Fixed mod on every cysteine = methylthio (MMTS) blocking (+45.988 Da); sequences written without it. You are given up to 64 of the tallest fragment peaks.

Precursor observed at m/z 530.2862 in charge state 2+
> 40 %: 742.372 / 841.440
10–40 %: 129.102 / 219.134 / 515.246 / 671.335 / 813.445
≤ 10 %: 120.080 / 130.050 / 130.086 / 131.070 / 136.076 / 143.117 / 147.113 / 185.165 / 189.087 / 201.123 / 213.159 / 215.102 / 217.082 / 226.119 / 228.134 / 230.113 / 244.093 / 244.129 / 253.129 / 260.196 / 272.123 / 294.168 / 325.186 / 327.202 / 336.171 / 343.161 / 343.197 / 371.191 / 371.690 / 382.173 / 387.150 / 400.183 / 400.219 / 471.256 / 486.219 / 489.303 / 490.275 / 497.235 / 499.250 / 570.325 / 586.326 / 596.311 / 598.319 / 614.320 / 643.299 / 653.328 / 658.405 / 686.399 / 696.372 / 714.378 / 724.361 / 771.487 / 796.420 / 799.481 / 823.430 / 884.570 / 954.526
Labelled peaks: 185.165: int. VL-CO | 201.123: y2-H2O | 213.159: int. VL | 215.102: int. DV | 219.134: y2 | 226.119: b2-H2O | 228.134: int. VGA | 244.129: b2 | 272.123: int. DVG | 325.186: b3-H2O | 327.202: int. VGAV | 336.171: b7^2 | 343.161: int. DVGA | 343.197: b3 | 371.191: int. VGDV | 371.690: b8^2 | 387.150: int. DVGD | 400.219: b4 | 497.235: b5-H2O | 515.246: b5 | 653.328: b7-H2O | 671.335: b7 | 714.378: a8 | 724.361: b8-H2O | 742.372: b8 | 813.445: a9 | 823.430: b9-H2O | 841.440: b9 | 954.526: b10
Peptide candidates:
1) KDVGDVGAVLS: very strong, 99%
Elemental formula: C45H78N12O17
Precursor mass error: -2.8 ppm
Explained intensity: 72%
Bond coverage: 8 of 10
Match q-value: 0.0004
From protein: Uncharacterized protein (AXG93_163s1270, A0A176VCA7)
Residues: 995-1005
Protein's organism: Marchantia polymorpha
Neutral mass: 1058.558 Da
Specificity: one end was not made by the enzyme
Order taken from the database: K1-D2, V6-G7

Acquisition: The material is from Marchantia polymorpha. The peptides come from proteins digested with trypsin. The fragmentation method was HCD, and the measurements were made on Orbitrap Exploris 480.